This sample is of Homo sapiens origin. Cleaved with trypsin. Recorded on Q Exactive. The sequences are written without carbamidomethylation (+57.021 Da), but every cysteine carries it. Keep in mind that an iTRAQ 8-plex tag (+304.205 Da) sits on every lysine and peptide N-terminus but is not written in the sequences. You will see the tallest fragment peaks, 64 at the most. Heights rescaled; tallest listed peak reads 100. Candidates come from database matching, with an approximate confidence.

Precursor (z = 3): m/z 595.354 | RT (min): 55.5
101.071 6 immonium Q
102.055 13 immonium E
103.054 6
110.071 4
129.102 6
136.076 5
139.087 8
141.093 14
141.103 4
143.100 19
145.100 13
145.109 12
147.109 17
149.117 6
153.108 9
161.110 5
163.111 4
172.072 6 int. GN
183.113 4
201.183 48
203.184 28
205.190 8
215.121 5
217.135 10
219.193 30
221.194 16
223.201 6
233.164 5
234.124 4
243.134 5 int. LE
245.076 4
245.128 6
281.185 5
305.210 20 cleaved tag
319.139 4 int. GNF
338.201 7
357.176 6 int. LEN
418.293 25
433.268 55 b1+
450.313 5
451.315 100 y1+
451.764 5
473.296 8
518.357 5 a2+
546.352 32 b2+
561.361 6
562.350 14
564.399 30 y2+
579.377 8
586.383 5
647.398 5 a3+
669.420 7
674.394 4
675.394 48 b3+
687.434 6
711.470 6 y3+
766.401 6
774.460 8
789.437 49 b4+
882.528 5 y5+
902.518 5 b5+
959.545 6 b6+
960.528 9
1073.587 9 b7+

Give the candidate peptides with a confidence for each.
- QLENIGNFIK, 0.99